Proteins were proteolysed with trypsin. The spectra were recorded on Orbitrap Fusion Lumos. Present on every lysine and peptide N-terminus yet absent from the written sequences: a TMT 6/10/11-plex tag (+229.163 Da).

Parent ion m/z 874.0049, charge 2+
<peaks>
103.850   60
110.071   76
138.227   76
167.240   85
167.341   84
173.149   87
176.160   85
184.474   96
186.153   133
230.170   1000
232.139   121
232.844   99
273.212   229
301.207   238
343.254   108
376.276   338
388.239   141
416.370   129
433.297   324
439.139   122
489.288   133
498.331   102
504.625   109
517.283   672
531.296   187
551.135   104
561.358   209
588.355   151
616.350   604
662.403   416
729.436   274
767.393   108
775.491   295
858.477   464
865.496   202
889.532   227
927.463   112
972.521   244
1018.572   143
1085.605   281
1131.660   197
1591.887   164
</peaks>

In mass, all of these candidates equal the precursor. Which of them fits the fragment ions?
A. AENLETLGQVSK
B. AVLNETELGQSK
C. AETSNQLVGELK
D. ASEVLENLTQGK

The answer is D.

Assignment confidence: very strong, 99%
Peaks accounted for:
230.170: whole tag
273.212: a1
301.207: b1
376.276: y1
388.239: b2
433.297: y2
489.288: a3
517.283: b3
561.358: y3
588.355: a4
616.350: b4
662.403: y4
729.436: b5
775.491: y5
858.477: b6
865.496: precursor-NH3++
889.532: y6
972.521: b7
1018.572: y7
1085.605: b8
1131.660: y8